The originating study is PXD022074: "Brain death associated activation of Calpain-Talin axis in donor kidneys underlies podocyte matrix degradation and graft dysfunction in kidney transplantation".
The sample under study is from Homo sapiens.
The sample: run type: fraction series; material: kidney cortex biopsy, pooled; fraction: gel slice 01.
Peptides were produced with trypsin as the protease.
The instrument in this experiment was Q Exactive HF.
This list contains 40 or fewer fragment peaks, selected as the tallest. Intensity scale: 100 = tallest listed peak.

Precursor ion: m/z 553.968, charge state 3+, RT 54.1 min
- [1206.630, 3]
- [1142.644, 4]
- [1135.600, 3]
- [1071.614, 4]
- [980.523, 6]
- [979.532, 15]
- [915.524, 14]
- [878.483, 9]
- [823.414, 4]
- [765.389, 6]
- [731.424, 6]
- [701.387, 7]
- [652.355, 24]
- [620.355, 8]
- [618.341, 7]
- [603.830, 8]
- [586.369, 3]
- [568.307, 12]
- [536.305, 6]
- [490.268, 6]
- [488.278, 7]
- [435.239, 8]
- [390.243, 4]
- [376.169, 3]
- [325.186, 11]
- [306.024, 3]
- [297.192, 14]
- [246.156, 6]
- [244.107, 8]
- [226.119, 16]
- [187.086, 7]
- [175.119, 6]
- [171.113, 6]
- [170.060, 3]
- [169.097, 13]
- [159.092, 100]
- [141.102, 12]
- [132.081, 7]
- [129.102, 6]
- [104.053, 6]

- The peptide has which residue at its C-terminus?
  That is arginine (R).

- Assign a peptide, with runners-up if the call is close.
  LGWPAGVTLDM[+15.9949]ISKR - confident, 99%

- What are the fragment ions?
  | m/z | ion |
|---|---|
| 159.092 | imm(W) |
| 652.355 | y12++ |
| 226.119 | internal PAG |
| 979.532 | y8 |
| 915.524 | y8-CH4SO |
| 169.097 | internal PA |
| 568.307 | y10++ |
| 141.102 | internal PA-CO |
| 325.186 | internal PAGV |
| 878.483 | y7 |
| 620.355 | y12-CH4SO++ |
| 244.107 | internal GW |
| 603.830 | y11++ |
| 435.239 | y12+++ |
| 765.389 | y6 |
| 490.268 | y8++ |
| 171.113 | b2 |
| 104.053 | imm(M) |
| 175.119 | y1 |
| 1142.644 | y11-CH4SO |
| 390.243 | y3 |
| 1071.614 | y10-CH4SO |
| 1135.600 | y10 |
| 586.369 | y5-CH4SO |
| 1206.630 | y11 |